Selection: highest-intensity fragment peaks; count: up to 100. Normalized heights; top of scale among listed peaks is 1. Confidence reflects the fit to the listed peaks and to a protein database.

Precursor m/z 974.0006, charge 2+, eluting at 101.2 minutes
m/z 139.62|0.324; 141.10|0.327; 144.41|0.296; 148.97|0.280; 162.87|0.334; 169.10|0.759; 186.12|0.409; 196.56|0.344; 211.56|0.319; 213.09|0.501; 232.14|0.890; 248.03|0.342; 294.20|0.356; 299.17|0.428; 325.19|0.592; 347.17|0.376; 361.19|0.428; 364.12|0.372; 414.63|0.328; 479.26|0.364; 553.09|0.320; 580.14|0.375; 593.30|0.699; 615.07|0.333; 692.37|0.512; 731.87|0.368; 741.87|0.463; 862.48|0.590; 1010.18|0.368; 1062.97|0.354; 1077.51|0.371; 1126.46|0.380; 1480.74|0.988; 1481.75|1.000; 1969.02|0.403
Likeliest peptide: IGQPAPDFSATAVVNGQFK
Match confidence: fairly confident
Other contenders: n/a
Modifications: none | Chemical formula: C88H135N23O27 | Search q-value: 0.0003 | From protein: Peroxiredoxin-1 (prdx2, A0A671XQC7) | Position in protein: 8-26 | Taxon: Sparus aurata | Order taken from the database: I1-Q3, P4-A5, P6-T11, A12-V13, G16-K19
Identified fragments: 299.17 -> b3, 479.26 -> y4, 593.30 -> y5, 692.37 -> y6, 731.87 -> y14-H2O++, 862.48 -> y8, 1480.74 -> y14, 1481.75 -> y14 isotope

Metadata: This sample is of Sparus aurata origin. Experimental condition: material: liver; trial: net handling; time: 45 days. Proteins were digested with trypsin. Instrument | Q Exactive.